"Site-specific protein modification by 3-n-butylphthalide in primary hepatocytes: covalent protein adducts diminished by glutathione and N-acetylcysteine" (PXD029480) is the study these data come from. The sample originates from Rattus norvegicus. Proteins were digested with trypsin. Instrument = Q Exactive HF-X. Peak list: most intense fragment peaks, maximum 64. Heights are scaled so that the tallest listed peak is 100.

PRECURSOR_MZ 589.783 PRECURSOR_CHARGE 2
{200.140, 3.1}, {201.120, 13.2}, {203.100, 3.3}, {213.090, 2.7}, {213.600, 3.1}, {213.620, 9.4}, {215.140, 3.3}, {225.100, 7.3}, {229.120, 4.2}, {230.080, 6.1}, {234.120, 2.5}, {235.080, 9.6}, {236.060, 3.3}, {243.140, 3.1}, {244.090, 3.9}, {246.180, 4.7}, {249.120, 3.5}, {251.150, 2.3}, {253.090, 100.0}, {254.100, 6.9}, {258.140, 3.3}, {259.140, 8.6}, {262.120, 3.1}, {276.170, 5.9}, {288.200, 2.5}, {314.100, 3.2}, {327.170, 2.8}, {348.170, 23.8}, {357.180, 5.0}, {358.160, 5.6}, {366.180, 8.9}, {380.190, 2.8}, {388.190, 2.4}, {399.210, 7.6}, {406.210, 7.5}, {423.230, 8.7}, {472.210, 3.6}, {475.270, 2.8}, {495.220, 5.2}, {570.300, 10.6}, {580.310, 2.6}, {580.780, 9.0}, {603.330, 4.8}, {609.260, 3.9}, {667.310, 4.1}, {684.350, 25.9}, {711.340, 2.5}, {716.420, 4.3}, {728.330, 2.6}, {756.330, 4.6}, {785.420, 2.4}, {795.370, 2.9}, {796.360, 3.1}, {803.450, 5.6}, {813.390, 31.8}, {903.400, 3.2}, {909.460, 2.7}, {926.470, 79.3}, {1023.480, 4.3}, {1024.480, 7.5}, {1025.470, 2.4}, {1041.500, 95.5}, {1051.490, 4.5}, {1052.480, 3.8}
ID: HDLENFFTR
Confidence in the match: near certain, 99%
Chemical formula: C53H75N15O16; Calculated monoisotopic mass: 1177.5516 Da; Share of listed intensity explained: 78%; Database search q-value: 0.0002; Peptide ends: one end was not made by the enzyme; Stretches of unproven order: T8-R9
Ion assignments:
y2	276.170
y3	423.230
y4	570.300
y5	684.350
y6	813.390
y7	926.470
y8	1041.500
b2	253.090
b3	366.180
b4	495.220
b5	609.260
b6	756.330
b7	903.400
y2-NH3	259.140
y3-NH3	406.210
y5-NH3	667.310
y6-H2O	795.370
y6-NH3	796.360
y7-NH3	909.460
y8-H2O	1023.480
y8-NH3	1024.480
b2-H2O	235.080
b3-H2O	348.170
a2	225.100
p-H2O²⁺	580.780
int(DL)	229.120
int(NF)	262.120
int(LEN)	357.180
int(DLE)	358.160